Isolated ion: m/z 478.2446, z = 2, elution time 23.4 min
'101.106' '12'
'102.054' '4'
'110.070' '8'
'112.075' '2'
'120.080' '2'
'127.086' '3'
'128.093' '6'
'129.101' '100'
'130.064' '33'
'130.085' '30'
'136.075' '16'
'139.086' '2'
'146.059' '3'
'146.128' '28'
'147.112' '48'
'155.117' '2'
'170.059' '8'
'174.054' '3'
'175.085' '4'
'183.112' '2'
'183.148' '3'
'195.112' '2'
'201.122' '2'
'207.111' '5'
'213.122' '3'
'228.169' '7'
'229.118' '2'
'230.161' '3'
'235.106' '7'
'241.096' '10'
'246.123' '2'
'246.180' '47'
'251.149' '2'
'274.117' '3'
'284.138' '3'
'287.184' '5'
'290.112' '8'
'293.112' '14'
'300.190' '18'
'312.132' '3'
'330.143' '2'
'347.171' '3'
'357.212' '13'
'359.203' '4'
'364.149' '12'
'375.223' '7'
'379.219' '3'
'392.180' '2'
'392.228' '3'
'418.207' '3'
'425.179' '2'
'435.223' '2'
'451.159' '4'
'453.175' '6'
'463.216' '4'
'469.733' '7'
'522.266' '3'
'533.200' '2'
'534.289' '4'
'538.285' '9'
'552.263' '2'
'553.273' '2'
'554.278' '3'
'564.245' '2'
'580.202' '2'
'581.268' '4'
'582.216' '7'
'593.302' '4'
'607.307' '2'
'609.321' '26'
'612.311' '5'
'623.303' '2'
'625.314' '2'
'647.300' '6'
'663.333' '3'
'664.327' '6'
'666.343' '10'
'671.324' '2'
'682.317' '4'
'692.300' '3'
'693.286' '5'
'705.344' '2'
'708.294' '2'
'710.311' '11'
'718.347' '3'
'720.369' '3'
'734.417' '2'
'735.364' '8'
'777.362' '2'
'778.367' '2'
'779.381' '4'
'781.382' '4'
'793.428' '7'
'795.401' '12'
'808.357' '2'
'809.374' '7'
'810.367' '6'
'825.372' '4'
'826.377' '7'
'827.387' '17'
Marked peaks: y1 147.112; y2 246.180; y3 375.223; y4 538.285; y5 609.321; y6 827.387; b2 347.171; b3 418.207; b4 581.268; b5 710.311; b6 809.374; y1-H2O 129.101; y1-NH3 130.085; y2-H2O 228.169; y3-H2O 357.212; y6-NH3 810.367; b2-NH3 330.143; b4-NH3 564.245; b5-H2O 692.300; b5-NH3 693.286; a1 101.106; a4 553.273; a5 682.317; a6 781.382; precursor-NH3++ 469.733; internal AYE 364.149; internal YEV 392.180; internal W(diox)AY 453.175; internal AYEV 463.216; internal W(diox)AYE 582.216; E immonium 102.054; Y immonium 136.075
Ranked matches: {"KW(diox)AYEVK": "90%"}
Molecular formula: C45H66N10O13
Theoretical neutral mass: 954.4811 Da
Mass error: -6.7 ppm
Bonds covered: 6 of 6
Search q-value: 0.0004
Protein: ornithine aminotransferase (Fjoh_4657, A5FAX1)
Protein positions: 127-133
Protein's organism: Flavobacterium johnsoniae
Observed mass: 954.475 Da
Residues whose order the peaks leave open: none

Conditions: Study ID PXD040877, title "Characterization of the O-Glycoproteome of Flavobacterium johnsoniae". Sample source (organism): Flavobacterium johnsoniae UW101. Recorded for this sample: strain: UW101; material: soluble fraction; extract: SDS-PAGE gel bands, trypsin digest. Protease used: trypsin. Measurements were performed with Orbitrap Fusion Lumos as the instrument.